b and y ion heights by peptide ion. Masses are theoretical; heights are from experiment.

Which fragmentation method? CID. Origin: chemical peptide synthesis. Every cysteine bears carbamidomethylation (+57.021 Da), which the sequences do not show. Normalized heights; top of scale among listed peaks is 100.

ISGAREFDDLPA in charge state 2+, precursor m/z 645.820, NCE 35
187.11 = 9 [y2] / 201.12 = 2 [b2] / 300.19 = 6 [y3] / 329.18 = 2 [b4] / 481.73 = 2 [y8++] / 485.28 = 4 [b5] / 496.23 = 5 [b9++] / 517.25 = 2 [y9++]
530.25 = 5 [y5] / 545.76 = 10 [y10++] / 552.77 = 9 [b10++] / 589.28 = 4 [y11++] / 601.30 = 28 [b11++] / 614.33 = 11 [b6] / 677.31 = 1 [y6] / 761.39 = 3 [b7]
806.36 = 2 [y7] / 876.42 = 3 [b8] / 991.45 = 14 [b9] / 1090.52 = 2 [y10] / 1104.53 = 100 [b10]

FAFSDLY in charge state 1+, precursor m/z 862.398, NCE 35
366.18 = 3 [b3] / 453.21 = 3 [b4] / 497.22 = 3 [y4] / 568.24 = 23 [b5] / 644.29 = 12 [y5] / 681.32 = 100 [b6]

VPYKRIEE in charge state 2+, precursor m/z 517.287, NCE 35
197.13 = 2 [b2] / 419.23 = 9 [y6++] / 443.76 = 10 [b7++] / 467.75 = 100 [y7++] / 546.29 = 4 [y4] / 644.39 = 1 [b5] / 674.38 = 6 [y5] / 837.45 = 12 [y6]
934.50 = 4 [y7]

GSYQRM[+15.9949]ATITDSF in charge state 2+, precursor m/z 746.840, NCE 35
253.12 = 8 [y2] / 368.15 = 4 [y3] / 405.68 = 2 [b7++] / 436.18 = 1 [b4] / 469.19 = 22 [y4] / 512.75 = 5 [b9++] / 563.27 = 5 [b10++] / 582.28 = 11 [y5]
592.28 = 5 [b5] / 593.28 = 3 [y10++] / 620.78 = 21 [b11++] / 664.30 = 28 [b12++] / 674.81 = 6 [y11++] / 683.32 = 9 [y6] / 718.33 = 3 [y12++] / 739.32 = 3 [b6]
810.36 = 15 [b7] / 901.40 = 4 [y8] / 911.40 = 21 [b8] / 1024.49 = 100 [b9] / 1057.50 = 3 [y9] / 1125.54 = 18 [b10] / 1185.56 = 1 [y10] / 1240.56 = 7 [b11]

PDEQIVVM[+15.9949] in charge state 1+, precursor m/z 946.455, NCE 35
342.13 = 18 [b3] / 470.19 = 29 [b4] / 477.27 = 4 [y4] / 583.27 = 50 [b5] / 605.33 = 2 [y5] / 682.34 = 94 [b6] / 781.41 = 100 [b7]

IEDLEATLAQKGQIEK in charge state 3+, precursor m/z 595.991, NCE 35
243.13 = 6 [b2] / 358.16 = 3 [b3] / 558.32 = 2 [y10++] / 574.32 = 2 [y5] / 658.36 = 10 [y12++] / 714.91 = 4 [y13++] / 772.37 = 100 [b7] / 836.94 = 24 [y15++]

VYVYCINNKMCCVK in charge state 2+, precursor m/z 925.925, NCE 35
263.14 = 5 [b2] / 362.21 = 18 [b3] / 406.21 = 14 [y3] / 525.27 = 6 [b4] / 566.24 = 35 [y4] / 577.79 = 3 [b9++] / 583.78 = 3 [y9++] / 643.31 = 4 [b10++]
663.79 = 21 [y10++] / 685.30 = 8 [b5] / 697.28 = 52 [y5] / 723.32 = 5 [b11++] / 745.32 = 100 [y11++] / 794.86 = 89 [y12++] / 798.39 = 25 [b6] / 803.34 = 5 [b12++]
825.38 = 21 [y6] / 852.87 = 2 [b13++] / 876.39 = 23 [y13++] / 912.43 = 6 [b7] / 939.42 = 29 [y7] / 1026.47 = 6 [b8] / 1053.46 = 88 [y8] / 1154.57 = 10 [b9]
1166.55 = 47 [y9] / 1285.61 = 25 [b10] / 1326.58 = 53 [y10] / 1445.64 = 12 [b11] / 1489.64 = 36 [y11] / 1588.71 = 9 [y12] / 1605.67 = 5 [b12] / 1704.74 = 6 [b13]

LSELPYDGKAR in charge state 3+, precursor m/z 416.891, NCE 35
201.12 = 15 [b2] / 216.14 = 6 [y4++] / 246.16 = 1 [y2] / 330.17 = 4 [b3] / 403.71 = 40 [y7++] / 443.25 = 3 [b4] / 460.25 = 18 [y8++] / 524.77 = 100 [y9++]
568.29 = 74 [y10++] / 806.42 = 3 [y7]

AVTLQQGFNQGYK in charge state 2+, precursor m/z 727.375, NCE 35
272.16 = 11 [b3] / 310.18 = 7 [y2] / 367.20 = 40 [y3] / 385.24 = 12 [b4] / 471.23 = 3 [y8++] / 495.26 = 20 [y4] / 513.30 = 20 [b5] / 535.26 = 15 [y9++]
591.80 = 24 [y10++] / 609.30 = 38 [y5] / 641.36 = 47 [b6] / 642.32 = 100 [y11++] / 691.86 = 2 [y12++] / 698.38 = 10 [b7] / 756.37 = 20 [y6] / 813.39 = 98 [y7]
845.45 = 17 [b8] / 941.45 = 74 [y8] / 959.49 = 8 [b9] / 1069.51 = 55 [y9] / 1087.55 = 20 [b10] / 1144.57 = 6 [b11] / 1182.59 = 10 [y10] / 1283.64 = 7 [y11]
1307.64 = 18 [b12]

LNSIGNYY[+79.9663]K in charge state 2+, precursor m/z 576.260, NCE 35
228.13 = 20 [b2] / 315.17 = 13 [b3] / 390.14 = 13 [y2] / 419.18 = 1 [y6++] / 428.25 = 5 [b4] / 462.70 = 6 [y7++] / 485.27 = 2 [b5] / 519.72 = 7 [y8++]
553.21 = 14 [y3] / 599.31 = 1 [b6] / 667.25 = 9 [y4] / 724.27 = 100 [y5] / 762.38 = 2 [b7] / 837.35 = 21 [y6] / 924.39 = 58 [y7] / 1005.41 = 2 [b8]
1038.43 = 5 [y8]

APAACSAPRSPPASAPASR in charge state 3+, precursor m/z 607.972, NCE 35
240.13 = 9 [b3] / 311.17 = 7 [b4] / 378.70 = 1 [y8++] / 427.23 = 11 [y9++] / 430.24 = 7 [y4] / 441.72 = 1 [b9++] / 471.20 = 6 [b5] / 485.23 = 7 [b10++]
501.28 = 2 [y5] / 533.76 = 5 [b11++] / 548.80 = 2 [y11++] / 558.23 = 4 [b6] / 582.28 = 2 [b12++] / 588.31 = 7 [y6] / 597.32 = 44 [y12++] / 617.80 = 1 [b13++]
629.27 = 5 [b7] / 632.84 = 12 [y13++] / 659.35 = 4 [y7] / 661.32 = 2 [b14++] / 676.36 = 52 [y14++] / 696.84 = 2 [b15++] / 756.40 = 95 [y8] / 791.89 = 75 [y16++]
827.41 = 100 [y17++] / 853.45 = 5 [y9] / 875.94 = 7 [y18++] / 940.48 = 2 [y10] / 969.46 = 5 [b10]

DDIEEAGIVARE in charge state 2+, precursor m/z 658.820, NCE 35
231.06 = 1 [b2] / 304.16 = 19 [y2] / 344.15 = 8 [b3] / 358.21 = 2 [y7++] / 375.20 = 36 [y3] / 473.19 = 12 [b4] / 474.27 = 75 [y4] / 487.25 = 3 [y9++]
543.79 = 10 [y10++] / 585.29 = 100 [b11++] / 587.35 = 18 [y5] / 601.31 = 4 [y11++] / 602.23 = 30 [b5] / 644.37 = 47 [y6] / 673.27 = 19 [b6] / 715.41 = 24 [y7]
730.29 = 15 [b7] / 843.37 = 57 [b8] / 844.45 = 44 [y8] / 942.44 = 33 [b9] / 973.49 = 19 [y9] / 1013.48 = 19 [b10] / 1086.58 = 1 [y10] / 1169.58 = 18 [b11]

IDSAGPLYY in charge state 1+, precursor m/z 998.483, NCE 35
345.14 = 5 [y2] / 541.26 = 4 [b6] / 555.28 = 27 [y4] / 612.30 = 23 [y5] / 654.35 = 22 [b7] / 683.34 = 8 [y6] / 770.37 = 15 [y7] / 817.41 = 100 [b8]
885.40 = 1 [y8]